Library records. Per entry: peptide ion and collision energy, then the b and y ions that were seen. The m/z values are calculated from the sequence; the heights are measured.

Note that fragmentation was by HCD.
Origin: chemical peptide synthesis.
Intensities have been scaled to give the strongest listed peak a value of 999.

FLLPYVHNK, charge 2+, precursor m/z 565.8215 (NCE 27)
1) 147.113 23 [y1]
2) 261.156 875 [y2]
3) 261.160 875 [b2]
4) 330.677 5 [y5 2+]
5) 374.244 98 [b3]
6) 379.203 258 [y6 2+]
7) 398.215 83 [y3]
8) 435.745 291 [y7 2+]
9) 435.747 291 [b7 2+]
10) 471.297 3 [b4]
11) 492.287 13 [y8 2+]
12) 497.283 41 [y4]
13) 660.346 56 [y5]
14) 733.428 4 [b6]
15) 757.399 999 [y6]
16) 870.483 266 [y7]
17) 870.487 266 [b7]
18) 983.567 18 [y8]

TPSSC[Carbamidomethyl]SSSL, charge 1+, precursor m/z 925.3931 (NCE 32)
1) 199.108 906 [b2]
2) 219.134 204 [y2]
3) 286.140 397 [b3]
4) 306.166 111 [y3]
5) 373.172 559 [b4]
6) 533.202 693 [b5]
7) 553.229 367 [y5]
8) 620.234 539 [b6]
9) 640.261 155 [y6]
10) 707.266 348 [b7]
11) 727.293 178 [y7]
12) 794.299 246 [b8]
13) 824.345 999 [y8]

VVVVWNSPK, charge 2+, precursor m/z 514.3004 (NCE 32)
1) 147.113 28 [y1]
2) 199.144 999 [b2]
3) 244.166 177 [y2]
4) 298.213 229 [b3]
5) 316.164 8 [y5 2+]
6) 331.198 153 [y3]
7) 365.698 22 [y6 2+]
8) 397.281 19 [b4]
9) 415.232 18 [y7 2+]
10) 445.241 146 [y4]
11) 464.766 4 [y8 2+]
12) 583.360 3 [b5]
13) 631.320 581 [y5]
14) 730.388 544 [y6]
15) 784.435 3 [b7]
16) 829.457 996 [y7]
17) 928.525 84 [y8]

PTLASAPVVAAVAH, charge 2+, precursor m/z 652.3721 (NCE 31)
1) 156.077 423 [y1]
2) 199.108 553 [b2]
3) 227.114 272 [y2]
4) 312.192 448 [b3]
5) 326.182 135 [y3]
6) 382.227 92 [y8 2+]
7) 383.229 408 [b4]
8) 397.219 123 [y4]
9) 417.745 13 [y9 2+]
10) 468.257 165 [y5]
11) 470.261 148 [b5]
12) 496.780 13 [y11 2+]
13) 541.298 169 [b6]
14) 553.322 24 [y12 2+]
15) 567.325 97 [y6]
16) 603.846 11 [y13 2+]
17) 666.393 42 [y7]
18) 737.419 33 [b8]
19) 763.446 999 [y8]
20) 834.483 261 [y9]
21) 836.488 30 [b9]
22) 907.525 28 [b10]
23) 921.515 512 [y10]
24) 978.562 36 [b11]
25) 992.552 434 [y11]
26) 1077.630 21 [b12]
27) 1105.636 297 [y12]
28) 1148.667 15 [b13]
29) 1206.684 111 [y13]

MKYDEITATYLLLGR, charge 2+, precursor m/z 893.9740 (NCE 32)
1) 175.119 268 [y1]
2) 232.140 140 [y2]
3) 260.143 450 [b2]
4) 423.206 288 [b3]
5) 780.360 138 [b6]
6) 828.454 232 [y14 2+]
7) 835.504 321 [y7]
8) 906.541 454 [y8]
9) 1007.588 999 [y9]
10) 1120.672 452 [y10]
11) 1249.715 288 [y11]
12) 1364.742 409 [y12]
13) 1527.805 813 [y13]

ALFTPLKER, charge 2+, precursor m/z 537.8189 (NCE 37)
1) 175.119 140 [y1]
2) 185.128 257 [b2]
3) 304.162 36 [y2]
4) 321.700 269 [y5 2+]
5) 332.197 79 [b3]
6) 372.224 89 [y6 2+]
7) 432.257 95 [y3]
8) 433.245 23 [b4]
9) 445.758 35 [y7 2+]
10) 502.300 16 [y8 2+]
11) 545.341 85 [y4]
12) 642.393 999 [y5]
13) 743.441 348 [y6]
14) 890.509 526 [y7]
15) 1003.594 21 [y8]